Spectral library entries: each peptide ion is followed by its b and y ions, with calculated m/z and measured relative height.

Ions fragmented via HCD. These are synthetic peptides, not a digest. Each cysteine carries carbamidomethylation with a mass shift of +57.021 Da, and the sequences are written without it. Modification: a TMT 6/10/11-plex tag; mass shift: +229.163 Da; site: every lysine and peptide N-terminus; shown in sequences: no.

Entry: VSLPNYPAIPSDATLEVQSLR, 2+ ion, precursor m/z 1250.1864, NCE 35
* 175.119,"11" y1
* 288.203,"3" y2
* 329.239,"41" b1
* 375.235,"3" y3
* 416.271,"97" b2
* 503.294,"4" y4
* 529.355,"100" b3
* 602.362,"18" y5
* 626.407,"5" b4
* 731.405,"3" y6
* 740.450,"30" b5
* 844.489,"3" y7
* 903.514,"33" b6
* 945.536,"3" y8
* 1000.567,"2" b7
* 1016.573,"46" y9
* 1071.604,"14" b8
* 1131.600,"2" y10
* 1184.688,"18" b9
* 1218.632,"3" y11
* 1315.685,"56" y12
* 1428.769,"4" y13
* 1483.799,"3" b12
* 1499.806,"5" y14
* 1596.859,"28" y15
* 1759.922,"2" y16
* 1873.965,"1" y17
* 1971.018,"10" y18

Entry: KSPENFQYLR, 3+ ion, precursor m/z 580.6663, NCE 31
* 175.119,"5" y1
* 294.218,"2" b1²⁺
* 337.734,"4" b2²⁺
* 450.781,"3" b4²⁺
* 507.803,"4" b5²⁺
* 581.337,"100" b6²⁺
* 645.366,"10" b7²⁺
* 726.393,"1" y5
* 726.898,"8" b8²⁺
* 783.440,"4" b9²⁺
* 840.436,"2" y6
* 1066.532,"3" y8
* 1153.564,"2" y9

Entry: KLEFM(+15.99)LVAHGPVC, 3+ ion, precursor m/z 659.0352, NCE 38
* 179.048,"73" y1
* 278.117,"23" y2
* 294.218,"13" b1²⁺
* 350.760,"8" b2²⁺
* 375.170,"52" y3
* 415.281,"44" b3²⁺
* 432.191,"51" y4
* 488.815,"45" b4²⁺
* 562.333,"96" b5²⁺
* 569.250,"19" y5
* 618.875,"100" b6²⁺
* 640.287,"5" y6
* 668.409,"85" b7²⁺
* 700.512,"5" b2
* 703.928,"80" b8²⁺
* 772.457,"4" b9²⁺
* 800.968,"7" b10²⁺
* 829.555,"11" b3
* 976.623,"8" b4
* 1123.659,"4" b5
* 1236.743,"4" b6
* 1335.811,"5" b7
* 1406.848,"5" b8

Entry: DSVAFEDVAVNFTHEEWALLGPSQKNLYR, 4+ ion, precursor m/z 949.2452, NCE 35
* 175.119,"21" y1
* 338.182,"3" y2
* 345.197,"11" b1
* 432.229,"10" b2
* 525.817,"3" y6²⁺
* 531.298,"21" b3
* 565.309,"3" y4
* 602.335,"60" b4
* 617.859,"7" y8²⁺
* 646.370,"19" y9²⁺
* 702.912,"14" y10²⁺
* 724.058,"7" y16³⁺
* 749.403,"30" b5
* 759.454,"9" y11²⁺
* 794.972,"14" y12²⁺
* 844.778,"1" y19³⁺
* 877.801,"4" y20³⁺
* 878.446,"23" b6
* 881.436,"4" b14²⁺
* 888.012,"13" y13²⁺
* 934.503,"7" y22³⁺
* 952.533,"21" y14²⁺
* 993.473,"100" b7
* 1010.479,"9" b16²⁺
* 1017.055,"21" y15²⁺
* 1085.584,"16" y16²⁺
* 1092.541,"23" b8
* 1103.518,"4" b17²⁺
* 1121.584,"11" y27³⁺
* 1136.108,"13" y17²⁺
* 1139.037,"4" b18²⁺
* 1163.578,"36" b9
* 1209.642,"7" y18²⁺
* 1234.711,"13" y8
* 1262.647,"11" b10
* 1266.663,"13" y19²⁺
* 1291.732,"31" y9
* 1316.198,"6" y20²⁺
* 1376.690,"9" b11
* 1404.816,"10" y10
* 1517.900,"4" y11